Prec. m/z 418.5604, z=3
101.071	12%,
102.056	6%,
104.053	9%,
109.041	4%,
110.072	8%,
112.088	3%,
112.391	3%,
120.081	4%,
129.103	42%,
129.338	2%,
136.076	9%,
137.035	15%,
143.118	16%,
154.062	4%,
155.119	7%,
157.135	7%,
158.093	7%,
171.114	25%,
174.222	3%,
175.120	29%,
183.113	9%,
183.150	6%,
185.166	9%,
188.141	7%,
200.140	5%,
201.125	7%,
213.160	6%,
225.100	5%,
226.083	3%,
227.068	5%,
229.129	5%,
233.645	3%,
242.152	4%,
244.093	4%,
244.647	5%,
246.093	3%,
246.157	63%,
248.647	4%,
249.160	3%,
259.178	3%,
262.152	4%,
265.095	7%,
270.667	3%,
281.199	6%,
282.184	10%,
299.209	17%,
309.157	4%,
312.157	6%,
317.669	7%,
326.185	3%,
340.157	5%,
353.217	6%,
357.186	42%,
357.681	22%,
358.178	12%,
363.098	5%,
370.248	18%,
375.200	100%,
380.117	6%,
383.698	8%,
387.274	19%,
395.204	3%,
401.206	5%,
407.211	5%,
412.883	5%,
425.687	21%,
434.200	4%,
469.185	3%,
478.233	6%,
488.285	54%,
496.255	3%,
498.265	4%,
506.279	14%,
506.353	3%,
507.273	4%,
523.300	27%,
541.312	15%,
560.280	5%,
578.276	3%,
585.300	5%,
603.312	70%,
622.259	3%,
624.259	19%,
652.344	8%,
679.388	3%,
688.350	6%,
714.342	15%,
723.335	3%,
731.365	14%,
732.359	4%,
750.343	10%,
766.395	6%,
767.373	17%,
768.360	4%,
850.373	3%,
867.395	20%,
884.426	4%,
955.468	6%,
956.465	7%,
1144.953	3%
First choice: no reliable match

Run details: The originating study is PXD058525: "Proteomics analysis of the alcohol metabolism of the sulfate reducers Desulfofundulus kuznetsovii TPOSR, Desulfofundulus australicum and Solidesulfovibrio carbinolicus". The sample: material: cells; genotype: wild type; treatment: electron donor: methanol; dose: 20 mM; medium: sulfate basal medium with cobalt and vitamin B12; time: mid-exponential phase. Protein cleavage by trypsin. MS2 spectra: HCD, acquired on Orbitrap Exploris 480.